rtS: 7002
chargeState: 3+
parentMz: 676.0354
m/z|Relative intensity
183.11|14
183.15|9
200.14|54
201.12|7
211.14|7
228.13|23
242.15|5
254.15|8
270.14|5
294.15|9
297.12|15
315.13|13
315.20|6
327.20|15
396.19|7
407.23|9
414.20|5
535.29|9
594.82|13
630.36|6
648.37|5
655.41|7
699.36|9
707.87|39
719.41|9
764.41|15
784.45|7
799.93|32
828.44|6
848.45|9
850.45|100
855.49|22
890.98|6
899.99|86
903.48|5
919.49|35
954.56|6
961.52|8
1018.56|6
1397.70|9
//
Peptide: NLVTALPEEREINSATIR (high, 90%)
Elemental formula: C86H148N26O30
Monoisotopic mass: 2025.0855 Da
Precursor error: -0.5 ppm
Intensity explained: 67%
Backbone bonds with an ion: 7 of 17
Protein: Cell shape-determining protein MreB (mreB-1, Q8KEY5)
Residues: 233-250
Peak identities: 903.48 y8, 594.82 y10²⁺ +ER, 707.87 y12²⁺ +PE, 764.41 y13²⁺ +L, 799.93 y14²⁺ +A, 850.45 y15²⁺ +T, 899.99 y16²⁺ +V, 228.13 b2 +NL, 327.20 b3 +V, 1397.70 y12-NH3, 699.36 y12-NH3²⁺, 890.98 y16-H2O²⁺, 200.14 a2, 183.11 int VT-H2O, 183.15 int LP-CO, 201.12 int VT, 211.14 int LP

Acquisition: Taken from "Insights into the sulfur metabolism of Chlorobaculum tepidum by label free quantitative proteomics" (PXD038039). Source organism: Chlorobaculum tepidum TLS. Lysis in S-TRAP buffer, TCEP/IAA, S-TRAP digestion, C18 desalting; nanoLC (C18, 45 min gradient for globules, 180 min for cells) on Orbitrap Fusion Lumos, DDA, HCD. Recorded for this sample: material: whole cell lysate; time: 40 hours post incubation. Peptides were generated by digestion with trypsin. These are HCD spectra.